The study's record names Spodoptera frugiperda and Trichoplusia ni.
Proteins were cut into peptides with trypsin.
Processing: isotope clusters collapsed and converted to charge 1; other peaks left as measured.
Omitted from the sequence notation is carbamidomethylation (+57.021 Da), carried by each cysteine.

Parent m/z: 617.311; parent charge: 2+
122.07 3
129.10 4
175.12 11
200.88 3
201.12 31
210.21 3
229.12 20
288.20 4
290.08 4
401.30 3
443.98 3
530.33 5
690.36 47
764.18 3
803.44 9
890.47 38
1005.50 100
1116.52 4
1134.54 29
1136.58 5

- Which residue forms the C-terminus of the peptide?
  Arginine (R)

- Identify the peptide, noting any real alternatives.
  VEDSICEIIR
How sure: 99%
Lower-ranked matches: -

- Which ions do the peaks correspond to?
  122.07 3 ?
129.10 4 ?
175.12 11 y1
200.88 3 ?
201.12 31 a2
210.21 3 ?
229.12 20 b2
288.20 4 y2
290.08 4 int CE
401.30 3 ?
443.98 3 ?
530.33 5 y4
690.36 47 y5
764.18 3 ?
803.44 9 y6
890.47 38 y7
1005.50 100 y8
1116.52 4 ?
1134.54 29 y9
1136.58 5 ?